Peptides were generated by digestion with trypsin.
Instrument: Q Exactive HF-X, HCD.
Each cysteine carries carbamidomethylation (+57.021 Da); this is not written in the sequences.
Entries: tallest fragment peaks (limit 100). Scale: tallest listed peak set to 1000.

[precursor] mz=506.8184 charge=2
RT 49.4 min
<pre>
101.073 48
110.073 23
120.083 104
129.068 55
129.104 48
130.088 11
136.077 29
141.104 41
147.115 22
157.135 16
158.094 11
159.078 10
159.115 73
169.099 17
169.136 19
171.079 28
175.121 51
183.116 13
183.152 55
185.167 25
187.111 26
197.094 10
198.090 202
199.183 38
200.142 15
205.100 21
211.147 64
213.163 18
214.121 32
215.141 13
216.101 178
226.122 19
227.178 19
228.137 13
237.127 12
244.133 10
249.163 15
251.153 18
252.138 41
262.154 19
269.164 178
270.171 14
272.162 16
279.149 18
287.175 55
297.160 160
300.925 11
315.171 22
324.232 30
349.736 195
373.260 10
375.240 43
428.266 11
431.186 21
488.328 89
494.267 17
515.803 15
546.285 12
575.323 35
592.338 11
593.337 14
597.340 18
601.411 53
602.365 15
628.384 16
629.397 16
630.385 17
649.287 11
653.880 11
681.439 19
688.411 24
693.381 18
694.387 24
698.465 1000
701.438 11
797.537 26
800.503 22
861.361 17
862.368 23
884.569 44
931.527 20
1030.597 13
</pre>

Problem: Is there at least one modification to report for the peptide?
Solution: No modification to report.

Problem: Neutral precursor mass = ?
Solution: Neutral mass: 1011.622 Da; formula: (m/z − 1.00728) × 2.

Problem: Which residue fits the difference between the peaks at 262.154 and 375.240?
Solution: The spacing comes out at 113.086. That corresponds to leucine or isoleucine (L/I), residue mass 113.084.

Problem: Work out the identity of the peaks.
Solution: 175.121 is y1 +R, 262.154 is y2 +S, 375.240 is y3 +L, 488.328 is y4 +I, 601.411 is y5 +L, 698.465 is y6 +P, 349.736 is y6^2, 797.537 is y7 +V, 884.569 is y8 +S, 129.068 is b2 +GA, 216.101 is b3 +S, 315.171 is b4 +V, 158.094 is y1-NH3, 681.439 is y6-NH3, 198.090 is b3-H2O, 297.160 is b4-H2O, 101.073 is a2, 287.175 is a4, 159.078 is internal AS, 159.115 is internal SV-CO, 169.099 is internal SV-H2O, 183.152 is internal PL-CO, 187.111 is internal SV, 199.183 is internal LI-CO, 211.147 is internal PL, 227.178 is internal LI, 324.232 is internal PLI

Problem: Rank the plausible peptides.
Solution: GASVPLILSR - high, 99%
Likely interfering peptide: VNLYVDKISDVVR (3+, m/z 507.30): 214.121 is b2, 373.260 is y3, 575.323 is y5, 688.411 is y6, 931.527 is y8, 1030.597 is y9